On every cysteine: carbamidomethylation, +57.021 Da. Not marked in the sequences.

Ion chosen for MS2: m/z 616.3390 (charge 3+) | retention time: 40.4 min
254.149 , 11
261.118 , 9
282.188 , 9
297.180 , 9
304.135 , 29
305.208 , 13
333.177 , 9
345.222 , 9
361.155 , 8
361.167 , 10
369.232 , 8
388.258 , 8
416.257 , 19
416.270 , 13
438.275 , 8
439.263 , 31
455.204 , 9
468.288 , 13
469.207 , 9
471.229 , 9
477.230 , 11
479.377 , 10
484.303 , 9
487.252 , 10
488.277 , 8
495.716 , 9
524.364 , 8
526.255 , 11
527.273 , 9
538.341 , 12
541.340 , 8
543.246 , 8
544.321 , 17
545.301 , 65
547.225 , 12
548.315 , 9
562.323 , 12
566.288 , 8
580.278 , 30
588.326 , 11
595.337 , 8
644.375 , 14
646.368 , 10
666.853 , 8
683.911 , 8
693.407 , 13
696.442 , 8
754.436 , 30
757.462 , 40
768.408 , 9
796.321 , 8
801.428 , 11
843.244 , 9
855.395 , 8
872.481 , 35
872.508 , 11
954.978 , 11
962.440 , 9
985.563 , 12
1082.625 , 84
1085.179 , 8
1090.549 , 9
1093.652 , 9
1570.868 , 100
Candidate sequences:
- YLM[+15.9949]GVGKPIDLVEAVAR (prob. 99%)
Formula: C83H139N21O24S
Calculated monoisotopic mass: 1846.0023 Da
Precursor mass error: -3.8 ppm
Matched intensity: 45%
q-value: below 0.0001
Precursor neutral mass: 1845.995 Da
Order taken from the database: Y1-L2, M3-G4, G6-K7, A16-R17
Annotation: y3+ +VAR 345.222, y4+ +A 416.257, y5+ +E 545.301, y6+ +V 644.375, y7+ +L 757.462, y8+ +D 872.481, y9+ +I 985.563, y10+ +P 1082.625, y13++ +VGK 683.911, y15+ +M[+15.9949]G 1570.868, b5+ 580.278, b9++ 488.277, b10+ +D 1090.549, b15++ 801.428, internal-M[+15.9949]GVG 361.155

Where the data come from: This sample is of Caulobacter vibrioides NA1000 origin. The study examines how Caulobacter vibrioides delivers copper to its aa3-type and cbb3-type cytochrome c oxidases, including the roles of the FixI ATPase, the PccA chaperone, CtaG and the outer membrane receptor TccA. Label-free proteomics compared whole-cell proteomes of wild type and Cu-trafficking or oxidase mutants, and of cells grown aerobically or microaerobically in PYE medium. Sample details: strain: NA1000; material: whole cells. Proteolytic enzyme: trypsin. Source instrument: timsTOF Pro.